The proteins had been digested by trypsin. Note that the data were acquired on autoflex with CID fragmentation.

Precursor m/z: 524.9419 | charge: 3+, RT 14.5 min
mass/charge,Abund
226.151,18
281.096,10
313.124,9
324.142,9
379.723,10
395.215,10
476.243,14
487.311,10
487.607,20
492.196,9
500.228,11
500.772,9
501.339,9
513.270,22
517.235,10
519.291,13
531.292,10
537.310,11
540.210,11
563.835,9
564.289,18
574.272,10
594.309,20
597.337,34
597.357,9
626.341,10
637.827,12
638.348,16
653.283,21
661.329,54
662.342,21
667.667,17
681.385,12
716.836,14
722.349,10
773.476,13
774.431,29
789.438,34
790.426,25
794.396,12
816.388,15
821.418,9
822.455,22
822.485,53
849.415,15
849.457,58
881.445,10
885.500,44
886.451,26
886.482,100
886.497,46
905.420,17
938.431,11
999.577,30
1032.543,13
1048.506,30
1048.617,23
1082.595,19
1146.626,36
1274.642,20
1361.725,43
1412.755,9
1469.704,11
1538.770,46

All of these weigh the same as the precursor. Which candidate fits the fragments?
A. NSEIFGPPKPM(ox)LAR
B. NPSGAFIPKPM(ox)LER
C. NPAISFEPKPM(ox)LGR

Final answer: B, NPSGAFIPKPM(ox)LER. The b and y ions that match come to 0 for A, 9 for B and 1 for C.

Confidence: 0.99
Peak annotations:
564.289  y4
661.329  y5
789.438  y6
395.215  y6++
886.482  y7
999.577  y8
1146.626  y9
1361.725  y12
574.272  b6
597.337  y5-CH4SO
822.485  y7-CH4SO
626.341  b12-H2O++